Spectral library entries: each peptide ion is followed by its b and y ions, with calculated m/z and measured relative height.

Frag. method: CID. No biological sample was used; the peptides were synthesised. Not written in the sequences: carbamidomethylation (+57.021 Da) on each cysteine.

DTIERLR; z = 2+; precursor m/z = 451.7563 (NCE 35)
175.119 52 <y1+>
217.082 18 <b2+>
287.177 6 <y4++>
288.203 32 <y2+>
308.158 1 <b5++>
330.166 4 <b3+>
343.719 33 <y5++>
364.701 4 <b6++>
394.243 999 <y6++>
444.304 64 <y3+>
459.209 1 <b4+>
573.347 19 <y4+>
615.310 32 <b5+>
686.431 8 <y5+>
728.394 44 <b6+>

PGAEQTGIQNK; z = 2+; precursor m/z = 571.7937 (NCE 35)
226.119 500 <b3+>
261.156 371 <y2+>
280.164 2 <y5++>
330.687 3 <y6++>
355.161 725 <b4+>
389.214 304 <y3+>
394.717 41 <y7++>
459.238 98 <y8++>
483.220 406 <b5+>
502.298 156 <y4+>
523.267 53 <y10++>
559.320 807 <y5+>
584.267 117 <b6+>
641.289 90 <b7+>
660.367 999 <y6+>
754.373 611 <b8+>
788.426 722 <y7+>
882.432 469 <b9+>
917.469 377 <y8+>
988.506 327 <y9+>
996.474 194 <b10+>
1045.527 474 <y10+>

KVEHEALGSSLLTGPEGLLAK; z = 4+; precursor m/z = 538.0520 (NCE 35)
165.429 2 <b4+++>
166.121 2 <y3++>
179.110 2 <b3++>
218.150 42 <y2+>
228.171 17 <b2+>
232.122 2 <b6+++>
251.173 23 <y5++>
288.824 9 <b8+++>
312.161 61 <b5++>
315.695 12 <y6++>
317.835 4 <b9+++>
331.234 105 <y3+>
347.680 132 <b6++>
357.213 18 <b3+>
364.221 394 <y7++>
384.540 44 <b11+++>
392.732 312 <y8++>
404.222 214 <b7++>
422.235 293 <b12+++>
443.256 677 <y9++>
444.318 61 <y4+>
474.924 280 <b14+++>
476.248 46 <b9++>
494.272 105 <b4+>
499.798 144 <y10++>
501.340 193 <y5+>
507.275 72 <b15+++>
550.290 49 <b16+++>
556.340 18 <y11++>
569.297 82 <b17+++>
599.856 46 <y12++>
623.315 25 <b5+>
630.382 79 <y6+>
632.848 999 <b12++>
641.346 159 <y19+++>
643.372 66 <y13++>
644.686 157 <b19+++>
668.365 345 <b20+++>
674.369 76 <y20+++>
683.372 250 <b13++>
694.352 118 <b6+>
711.883 360 <b14++>
727.435 752 <y7+>
728.424 357 <y15++>
760.409 11 <b15++>
784.456 342 <y8+>
807.436 13 <b7+>
828.464 6 <y17++>
853.441 30 <b17++>
864.457 13 <b8+>
885.504 244 <y9+>
909.983 51 <b18++>
951.489 1 <b9+>
961.515 6 <y19++>
998.588 10 <y10+>
1002.044 2 <b20++>
1038.521 2 <b10+>
1151.605 1 <b11+>

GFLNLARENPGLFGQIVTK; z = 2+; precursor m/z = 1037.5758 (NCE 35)
318.181 1 <b3+>
347.229 73 <y3+>
432.224 13 <b4+>
460.313 63 <y4+>
508.270 1 <b9++>
530.313 14 <y10++>
545.308 40 <b5+>
556.796 21 <b10++>
585.307 57 <b11++>
588.372 23 <y5+>
616.345 23 <b6+>
641.849 47 <b12++>
645.393 166 <y6+>
651.856 25 <y12++>
715.383 87 <b13++>
729.907 31 <y13++>
743.894 45 <b14++>
765.425 46 <y14++>
772.446 120 <b7+>
792.461 229 <y7+>
807.923 184 <b15++>
821.967 37 <y15++>
864.465 270 <b16++>
901.489 201 <b8+>
905.545 140 <y8+>
913.999 66 <b17++>
962.567 62 <y9+>
964.523 82 <b18++>
1015.532 999 <b9+>
1059.620 374 <y10+>
1112.585 103 <b10+>
1169.606 93 <b11+>
1173.663 119 <y11+>
1282.690 430 <b12+>
1302.705 45 <y12+>
1429.759 316 <b13+>
1458.806 67 <y13+>
1486.780 85 <b14+>
1529.844 40 <y14+>
1614.839 120 <b15+>
1642.927 14 <y15+>
1727.923 144 <b16+>
1756.970 8 <y16+>
1826.991 101 <b17+>
1870.055 2 <y17+>
1928.039 14 <b18+>

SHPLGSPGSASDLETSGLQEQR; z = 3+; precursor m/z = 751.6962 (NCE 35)
225.098 17 <b2+>
280.643 17 <y4++>
290.148 28 <b6++>
303.178 95 <y2+>
322.151 5 <b3+>
337.185 11 <y5++>
365.696 30 <y6++>
367.185 14 <b8++>
409.212 16 <y7++>
432.220 269 <y3+>
435.235 71 <b4+>
446.220 13 <b10++>
459.736 12 <y8++>
492.257 3 <b5+>
524.257 7 <y9++>
547.249 38 <b12++>
560.279 333 <y4+>
579.289 117 <b6+>
580.799 46 <y10++>
603.791 62 <b13++>
638.312 23 <y11++>
668.312 432 <b14++>
673.363 261 <y5+>
676.341 4 <b7+>
717.347 31 <y13++>
718.836 226 <b15++>
730.384 479 <y6+>
733.363 999 <b8+>
789.374 37 <y15++>
790.863 64 <b17++>
817.416 233 <y7+>
820.395 11 <b9+>
847.405 394 <b18++>
881.416 22 <y17++>
909.927 41 <y18++>
911.434 327 <b19++>
918.464 223 <y8+>
975.956 118 <b20++>
978.464 26 <b11+>
1047.506 116 <y9+>
1083.525 18 <y21++>
1093.491 49 <b12+>
1160.591 31 <y10+>
1206.575 17 <b13+>
1275.618 3 <y11+>
1335.618 39 <b14+>
1436.665 14 <b15+>